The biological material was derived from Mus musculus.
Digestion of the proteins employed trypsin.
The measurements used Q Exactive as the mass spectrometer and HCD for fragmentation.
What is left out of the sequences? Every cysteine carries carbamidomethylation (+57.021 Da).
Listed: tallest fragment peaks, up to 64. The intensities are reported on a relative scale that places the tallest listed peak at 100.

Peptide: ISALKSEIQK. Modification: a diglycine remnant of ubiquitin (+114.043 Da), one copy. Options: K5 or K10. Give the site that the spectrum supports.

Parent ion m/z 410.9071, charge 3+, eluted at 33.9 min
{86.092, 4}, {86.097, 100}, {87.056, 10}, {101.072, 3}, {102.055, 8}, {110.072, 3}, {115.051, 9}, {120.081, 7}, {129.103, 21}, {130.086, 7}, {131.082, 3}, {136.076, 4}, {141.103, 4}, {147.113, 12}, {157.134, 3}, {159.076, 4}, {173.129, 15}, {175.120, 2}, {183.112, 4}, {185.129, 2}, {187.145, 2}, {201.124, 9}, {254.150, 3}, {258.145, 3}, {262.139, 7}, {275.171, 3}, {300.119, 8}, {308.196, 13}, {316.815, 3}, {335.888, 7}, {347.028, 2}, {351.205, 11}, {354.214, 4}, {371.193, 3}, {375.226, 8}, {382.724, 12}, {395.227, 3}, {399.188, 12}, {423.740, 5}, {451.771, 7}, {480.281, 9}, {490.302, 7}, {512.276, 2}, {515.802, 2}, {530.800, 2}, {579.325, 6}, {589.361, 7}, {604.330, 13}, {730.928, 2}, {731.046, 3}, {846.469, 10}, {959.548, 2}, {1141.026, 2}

The modified site is K5, giving ISALK[+114.0429]SEIQK. Checked against y1 at 147.113, y2 at 275.171 and y5 at 604.330: K5 fits, no fit for K10.

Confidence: almost certain
Interpreted peaks:
* 86.097 = imm L/I
* 129.103 = y1-H2O
* 173.129 = a2
* 604.330 = y5
* 147.113 = y1
* 846.469 = y6
* 201.124 = b2
* 480.281 = y7(2+)
* 102.055 = imm E
* 130.086 = y1-NH3
* 423.740 = y6(2+)
* 159.076 = int SA
* 183.112 = b2-H2O
* 131.082 = int SA-CO
* 258.145 = y2-NH3
* 254.150 = b3-H2O
* 371.193 = int EIQ
* 101.072 = imm Q
* 157.134 = int AL-CO
* 275.171 = y2
* 515.802 = y8(2+)
* 959.548 = y7
* 185.129 = int AL